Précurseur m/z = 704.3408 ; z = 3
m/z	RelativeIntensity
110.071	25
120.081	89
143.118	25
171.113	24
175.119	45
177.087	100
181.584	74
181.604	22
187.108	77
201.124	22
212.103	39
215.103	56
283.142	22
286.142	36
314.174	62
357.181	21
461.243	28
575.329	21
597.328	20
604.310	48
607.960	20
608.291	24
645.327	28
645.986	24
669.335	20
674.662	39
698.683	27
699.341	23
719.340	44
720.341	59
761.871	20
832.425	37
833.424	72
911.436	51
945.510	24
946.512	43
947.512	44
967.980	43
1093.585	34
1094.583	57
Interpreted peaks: imm(H) = 110.071, a2 = 143.118, b2 = 171.113, y2 = 177.087, int. PNA = 283.142, b3 = 286.142, b4 = 357.181, p-NH3+++ = 698.683, y7 = 719.340, b18++ = 911.436, b19++ = 967.980
Interpretation: VADALTNAVAHVDDM(ox)PNALSA
Reliability: 60%
Alternative assignments: VADALTNAVAHVDDMP(ox)NALSA, 20%
These differ only in where the modification sits.
Measured neutral mass: 2110.001 Da

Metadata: The sample analysed here came from Homo sapiens. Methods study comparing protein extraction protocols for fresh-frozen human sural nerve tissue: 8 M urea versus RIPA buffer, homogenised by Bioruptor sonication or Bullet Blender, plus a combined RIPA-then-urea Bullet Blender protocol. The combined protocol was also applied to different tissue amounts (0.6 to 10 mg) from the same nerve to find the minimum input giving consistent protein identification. The sample: material: sural nerve tissue, fresh frozen; extract: RIPA buffer then 8 M urea, Bullet Blender; dose: 10000 µg tissue. enzyme=trypsin. The instrument was Orbitrap Eclipse, and the fragmentation method was HCD.